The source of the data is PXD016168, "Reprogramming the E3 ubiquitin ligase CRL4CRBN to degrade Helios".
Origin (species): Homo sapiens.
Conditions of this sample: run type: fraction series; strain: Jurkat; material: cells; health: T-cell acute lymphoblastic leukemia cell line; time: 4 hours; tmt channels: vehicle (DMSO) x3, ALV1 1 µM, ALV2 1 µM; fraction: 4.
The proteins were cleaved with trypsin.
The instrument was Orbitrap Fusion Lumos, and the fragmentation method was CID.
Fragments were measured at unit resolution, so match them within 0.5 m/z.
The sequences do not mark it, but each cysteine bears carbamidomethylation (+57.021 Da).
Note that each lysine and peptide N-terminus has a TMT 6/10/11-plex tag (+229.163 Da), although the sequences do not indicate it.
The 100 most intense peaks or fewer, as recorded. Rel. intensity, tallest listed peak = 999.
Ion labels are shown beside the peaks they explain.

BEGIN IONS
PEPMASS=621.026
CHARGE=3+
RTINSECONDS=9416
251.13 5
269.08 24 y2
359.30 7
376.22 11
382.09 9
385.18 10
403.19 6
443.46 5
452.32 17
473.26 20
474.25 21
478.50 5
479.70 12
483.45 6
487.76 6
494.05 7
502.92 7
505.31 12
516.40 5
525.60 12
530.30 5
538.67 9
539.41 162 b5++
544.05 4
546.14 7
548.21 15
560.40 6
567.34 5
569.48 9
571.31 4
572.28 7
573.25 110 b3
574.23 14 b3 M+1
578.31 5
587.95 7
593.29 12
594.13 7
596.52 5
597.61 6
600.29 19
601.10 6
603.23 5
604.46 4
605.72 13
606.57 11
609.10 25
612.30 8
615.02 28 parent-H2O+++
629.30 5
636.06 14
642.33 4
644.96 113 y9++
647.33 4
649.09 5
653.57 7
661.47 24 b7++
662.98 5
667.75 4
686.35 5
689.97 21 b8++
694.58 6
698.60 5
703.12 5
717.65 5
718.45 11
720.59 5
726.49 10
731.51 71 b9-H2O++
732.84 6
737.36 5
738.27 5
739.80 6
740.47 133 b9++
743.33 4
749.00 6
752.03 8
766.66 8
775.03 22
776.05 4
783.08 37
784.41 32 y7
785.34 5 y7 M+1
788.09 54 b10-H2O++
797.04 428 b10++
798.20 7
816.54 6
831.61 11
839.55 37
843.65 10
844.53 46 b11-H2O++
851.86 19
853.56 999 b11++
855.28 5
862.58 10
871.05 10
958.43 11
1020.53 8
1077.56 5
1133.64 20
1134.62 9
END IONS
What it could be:
* EVDFKPFGTLLH	confident, 99%
Modifications: only the fixed ones; Matched intensity: 75%; Source protein: Histone acetyltransferase type B catalytic subunit (HAT1, O14929); Organism: Homo sapiens; Specificity: one end was not made by the enzyme; Stretches of unproven order: E1-D3, F4-K5, P6-F7